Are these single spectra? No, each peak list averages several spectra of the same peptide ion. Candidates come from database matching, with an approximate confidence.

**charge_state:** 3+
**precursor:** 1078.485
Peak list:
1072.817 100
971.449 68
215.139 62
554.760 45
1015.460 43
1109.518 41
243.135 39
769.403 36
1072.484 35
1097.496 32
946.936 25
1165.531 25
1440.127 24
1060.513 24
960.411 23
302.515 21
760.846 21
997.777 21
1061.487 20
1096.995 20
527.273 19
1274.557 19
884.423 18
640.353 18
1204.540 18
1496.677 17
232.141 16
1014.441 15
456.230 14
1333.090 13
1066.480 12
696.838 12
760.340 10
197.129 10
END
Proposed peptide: EILNTDSMHYHGSNAGNGGAVHSDEIASHGR
ID confidence: almost certain, 99%
PTMs: none
Bonds covered: 15 of 30
Fragment ions:
m/z 232.141: y2
m/z 456.230: y4
m/z 527.273: y5
m/z 640.353: y6
m/z 769.403: y7
m/z 884.423: y8
m/z 971.449: y9
m/z 554.760: y10 2+
m/z 696.838: y14 2+
m/z 946.936: y20 2+
m/z 1015.460: y21 2+
m/z 1096.995: y22 2+
m/z 1165.531: y23 2+
m/z 1274.557: y25 2+
m/z 997.777: y29 3+
m/z 243.135: b2
m/z 1204.540: b10
m/z 215.139: a2
m/z 1072.484: precursor-H2O 3+
m/z 1072.817: precursor-NH3 3+
m/z 1097.496: y22 2+ iso1

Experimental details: Sample origin: Escherichia coli. Ions fragmented via HCD.